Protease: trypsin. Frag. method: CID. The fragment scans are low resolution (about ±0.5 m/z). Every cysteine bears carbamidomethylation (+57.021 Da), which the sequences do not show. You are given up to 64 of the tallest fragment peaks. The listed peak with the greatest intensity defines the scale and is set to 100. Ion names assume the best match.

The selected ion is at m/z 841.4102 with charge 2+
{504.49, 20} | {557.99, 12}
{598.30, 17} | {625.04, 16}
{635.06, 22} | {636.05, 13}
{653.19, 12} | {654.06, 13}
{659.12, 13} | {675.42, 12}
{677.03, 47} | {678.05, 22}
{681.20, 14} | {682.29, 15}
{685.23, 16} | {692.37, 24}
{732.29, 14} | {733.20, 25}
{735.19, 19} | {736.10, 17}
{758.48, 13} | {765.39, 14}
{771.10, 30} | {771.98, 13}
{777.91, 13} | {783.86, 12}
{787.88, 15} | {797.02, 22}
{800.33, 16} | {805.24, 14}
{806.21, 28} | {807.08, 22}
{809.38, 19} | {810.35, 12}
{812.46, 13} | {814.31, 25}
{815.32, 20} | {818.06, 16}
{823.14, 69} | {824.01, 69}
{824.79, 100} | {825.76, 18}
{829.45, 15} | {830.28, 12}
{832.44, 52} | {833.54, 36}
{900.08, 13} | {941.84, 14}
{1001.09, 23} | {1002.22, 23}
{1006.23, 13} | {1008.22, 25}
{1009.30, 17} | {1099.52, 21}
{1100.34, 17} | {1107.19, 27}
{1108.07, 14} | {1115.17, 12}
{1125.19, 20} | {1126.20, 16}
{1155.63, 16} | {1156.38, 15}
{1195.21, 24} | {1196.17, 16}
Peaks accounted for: 771.10 y7, 557.99 y10 2+, 765.39 b7-NH3, 1155.63 b10-H2O, 832.44 p-H2O 2+, 771.98 y7 isotope
Leading candidate: VLNQLLTEM(+15.99)DGM(+15.99)SAK (probable, 90%)
Bond coverage: 2 of 14 | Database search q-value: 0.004 | Neutral mass: 1680.806 Da | Residues the ladder does not order: V1-L5, L6-E8, M9-K15